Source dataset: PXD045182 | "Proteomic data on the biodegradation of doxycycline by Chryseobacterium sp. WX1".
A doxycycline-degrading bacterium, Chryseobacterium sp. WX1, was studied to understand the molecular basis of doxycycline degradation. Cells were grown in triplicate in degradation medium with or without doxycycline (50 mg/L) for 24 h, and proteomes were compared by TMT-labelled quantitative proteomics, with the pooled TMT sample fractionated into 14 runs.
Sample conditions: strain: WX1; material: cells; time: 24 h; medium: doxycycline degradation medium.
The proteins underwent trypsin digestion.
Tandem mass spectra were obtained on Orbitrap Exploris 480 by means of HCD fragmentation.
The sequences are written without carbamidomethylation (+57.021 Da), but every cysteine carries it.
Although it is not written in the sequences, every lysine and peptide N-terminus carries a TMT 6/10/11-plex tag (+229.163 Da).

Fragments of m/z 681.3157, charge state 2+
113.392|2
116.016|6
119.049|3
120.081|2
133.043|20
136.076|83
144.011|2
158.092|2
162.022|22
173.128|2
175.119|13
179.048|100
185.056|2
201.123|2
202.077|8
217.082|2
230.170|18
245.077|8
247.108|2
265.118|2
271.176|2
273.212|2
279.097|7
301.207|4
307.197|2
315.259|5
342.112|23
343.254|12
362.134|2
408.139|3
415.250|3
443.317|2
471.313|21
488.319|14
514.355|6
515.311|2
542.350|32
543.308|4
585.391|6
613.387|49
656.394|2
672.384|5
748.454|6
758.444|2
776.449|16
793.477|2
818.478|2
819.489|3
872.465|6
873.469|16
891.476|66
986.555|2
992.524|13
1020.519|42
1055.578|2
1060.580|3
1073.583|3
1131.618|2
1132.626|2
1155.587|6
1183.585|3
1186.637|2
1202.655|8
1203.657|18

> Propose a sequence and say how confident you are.
- LQAAYDEYC (99%)

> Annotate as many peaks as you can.
133.043 is imm(C(cam)), 136.076 is imm(Y), 179.048 is y1, 217.082 is int DE-CO, 230.170 is whole tag, 245.077 is int DE, 279.097 is int YD, 315.259 is a1, 342.112 is y2, 343.254 is b1, 408.139 is int YDE, 443.317 is a2, 471.313 is b2, 514.355 is a3, 542.350 is b3, 585.391 is a4, 613.387 is b4, 748.454 is a5, 758.444 is b5-H2O, 776.449 is b5, 873.469 is b6-H2O, 891.476 is b6, 992.524 is a7, 1020.519 is b7, 1155.587 is a8, 1183.585 is b8

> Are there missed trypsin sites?
No, none.

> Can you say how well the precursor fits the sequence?
The mass error is -0.3 ppm, as the calculated m/z is 681.3159.

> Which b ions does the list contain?
b1, b2, b3, b4, b5, b6, b7 and b8.